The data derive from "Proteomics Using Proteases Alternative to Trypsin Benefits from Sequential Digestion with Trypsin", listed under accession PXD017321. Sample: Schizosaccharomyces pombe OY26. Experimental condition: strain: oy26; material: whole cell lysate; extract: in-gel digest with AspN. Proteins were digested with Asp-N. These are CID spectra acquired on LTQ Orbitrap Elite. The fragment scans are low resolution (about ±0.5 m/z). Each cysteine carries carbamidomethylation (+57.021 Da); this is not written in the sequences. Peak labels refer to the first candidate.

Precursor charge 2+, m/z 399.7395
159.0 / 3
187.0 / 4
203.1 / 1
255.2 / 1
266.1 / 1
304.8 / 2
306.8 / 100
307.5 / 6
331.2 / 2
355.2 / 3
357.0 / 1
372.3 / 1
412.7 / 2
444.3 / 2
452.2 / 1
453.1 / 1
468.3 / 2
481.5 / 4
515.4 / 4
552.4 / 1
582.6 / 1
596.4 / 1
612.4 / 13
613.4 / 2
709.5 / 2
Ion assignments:
mz,ion
306.8,y6(2+)
612.4,y6
187.0,b2
515.4,y5
355.2,b4
159.0,a2
468.3,b5
331.2,y3
444.3,y4
709.5,b7
613.4,y6 13C
596.4,b6
ID: DAPALKLA, 99%
Modified residues: none
Formula: C36H63N9O11
Calculated mass: 797.4647 Da
Error: -0.3 ppm
Share of listed intensity explained: 85%
Species: Schizosaccharomyces pombe
Measured neutral mass: 797.464 Da